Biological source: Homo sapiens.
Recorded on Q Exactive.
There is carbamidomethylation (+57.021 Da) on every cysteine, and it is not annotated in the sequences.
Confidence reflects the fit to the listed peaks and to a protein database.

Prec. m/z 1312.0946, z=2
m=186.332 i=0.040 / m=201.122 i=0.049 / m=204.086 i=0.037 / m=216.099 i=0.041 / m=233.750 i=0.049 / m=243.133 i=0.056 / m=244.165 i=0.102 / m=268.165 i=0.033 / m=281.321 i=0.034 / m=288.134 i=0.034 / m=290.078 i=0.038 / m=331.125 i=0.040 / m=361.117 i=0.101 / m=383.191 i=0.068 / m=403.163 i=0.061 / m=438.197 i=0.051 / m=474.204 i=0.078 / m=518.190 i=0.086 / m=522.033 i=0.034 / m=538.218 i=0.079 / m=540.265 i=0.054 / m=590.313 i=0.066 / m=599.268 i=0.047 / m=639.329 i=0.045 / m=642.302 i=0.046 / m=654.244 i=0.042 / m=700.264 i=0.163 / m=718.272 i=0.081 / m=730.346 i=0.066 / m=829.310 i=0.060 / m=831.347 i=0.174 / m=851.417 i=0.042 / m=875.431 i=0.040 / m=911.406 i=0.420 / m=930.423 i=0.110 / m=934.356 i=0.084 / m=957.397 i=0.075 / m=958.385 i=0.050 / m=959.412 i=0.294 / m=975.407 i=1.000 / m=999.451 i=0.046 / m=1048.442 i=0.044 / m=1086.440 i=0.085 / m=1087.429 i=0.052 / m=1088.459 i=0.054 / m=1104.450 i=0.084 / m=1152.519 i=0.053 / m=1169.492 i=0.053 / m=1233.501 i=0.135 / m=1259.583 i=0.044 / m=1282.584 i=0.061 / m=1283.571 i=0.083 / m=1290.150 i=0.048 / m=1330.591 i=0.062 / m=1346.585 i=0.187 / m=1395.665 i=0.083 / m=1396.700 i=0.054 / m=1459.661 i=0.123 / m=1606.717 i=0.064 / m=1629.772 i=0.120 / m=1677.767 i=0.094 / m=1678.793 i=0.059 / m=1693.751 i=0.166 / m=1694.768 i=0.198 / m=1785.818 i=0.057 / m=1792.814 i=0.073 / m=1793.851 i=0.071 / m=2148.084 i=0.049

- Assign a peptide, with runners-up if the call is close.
  AECLEDLVSFIIEEPPQDM[Oxidation]DEK (confidence 0.99)

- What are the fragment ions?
    975.407 y8
  911.406 y8-CH4SO
  1694.768 y14 M+1
  1346.585 y11
  831.347 b7
  1693.751 y14
  700.264 b6-H2O
  1233.501 y10
  1459.661 y12
  1629.772 y14-CH4SO
  930.423 b8
  361.117 b3
  518.190 CLED internal
  1086.440 y9-H2O
  1104.450 y9
  1395.665 y12-CH4SO
  1283.571 y11-CH4SO M+1
  718.272 b6
  538.218 y4
  474.204 b4
  957.397 y8-H2O
  1792.814 y15
  730.346 y12^2
  1606.717 y13
  1282.584 y11-CH4SO
  403.163 ECL internal
  243.133 LE internal
  1169.492 y10-CH4SO
  1087.429 y9-NH3
  438.197 PPQD internal
  958.385 y8-NH3
  999.451 b9-H2O
  1259.583 b11-H2O
  290.078 EC internal

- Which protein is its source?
  Serine/threonine-protein phosphatase 6 regulatory subunit 3 (PPP6R3, Q5H9R7), residues 51 to 72.